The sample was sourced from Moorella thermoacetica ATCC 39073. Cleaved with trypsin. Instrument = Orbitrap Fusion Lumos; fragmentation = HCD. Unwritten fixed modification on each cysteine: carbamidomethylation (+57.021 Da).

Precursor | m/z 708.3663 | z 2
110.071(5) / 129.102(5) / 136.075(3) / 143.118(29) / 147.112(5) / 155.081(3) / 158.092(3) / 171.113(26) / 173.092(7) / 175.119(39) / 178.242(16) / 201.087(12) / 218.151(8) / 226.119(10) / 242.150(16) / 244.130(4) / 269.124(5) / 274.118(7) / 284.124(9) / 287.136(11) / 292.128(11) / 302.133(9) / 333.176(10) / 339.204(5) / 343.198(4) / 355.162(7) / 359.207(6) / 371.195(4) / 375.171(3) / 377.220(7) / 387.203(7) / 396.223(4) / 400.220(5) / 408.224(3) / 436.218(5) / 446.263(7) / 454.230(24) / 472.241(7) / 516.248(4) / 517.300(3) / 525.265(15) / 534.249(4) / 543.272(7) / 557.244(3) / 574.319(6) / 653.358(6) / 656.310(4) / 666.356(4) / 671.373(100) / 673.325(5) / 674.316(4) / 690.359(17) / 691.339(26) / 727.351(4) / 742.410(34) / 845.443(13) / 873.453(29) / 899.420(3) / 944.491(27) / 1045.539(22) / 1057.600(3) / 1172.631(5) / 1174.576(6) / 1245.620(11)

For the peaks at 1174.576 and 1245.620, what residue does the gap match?
Gap: 71.044 | Match: alanine (A) | Residue mass: 71.037

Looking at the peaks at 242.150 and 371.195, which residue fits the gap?
The gap amounts to 129.045; the matching residue is glutamate (E) at residue mass 129.043.

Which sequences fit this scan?
AVAETAMAPGALDAK, probability 0.99

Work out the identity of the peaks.
671.373 (y(7)); 742.410 (y(8)); 873.453 (y(9)); 143.118 (a(2)); 944.491 (y(10)); 171.113 (b(2)); 454.230 (b(5)-H2O); 1045.539 (y(11)); 242.150 (b(3)); 525.265 (b(6)-H2O); 201.087 (int AE); 1245.620 (y(13)); 226.119 (int APG); 333.176 (y(3)); 302.133 (int AET); 284.124 (int AET-H2O); 218.151 (y(2)); 543.272 (b(6)); 446.263 (y(4)); 472.241 (b(5)); 173.092 (int TA); 574.319 (y(6)); 653.358 (y(7)-H2O); 1174.576 (y(12)); 129.102 (y(1)-H2O); 339.204 (int PGAL); 147.112 (y(1)); 656.310 (b(7)-H2O); 343.198 (a(4)); 674.316 (b(7)); 727.351 (b(8)-H2O); 371.195 (b(4)); 155.081 (int PG); 899.420 (b(10)); 375.171 (int TAMA); 517.300 (y(5))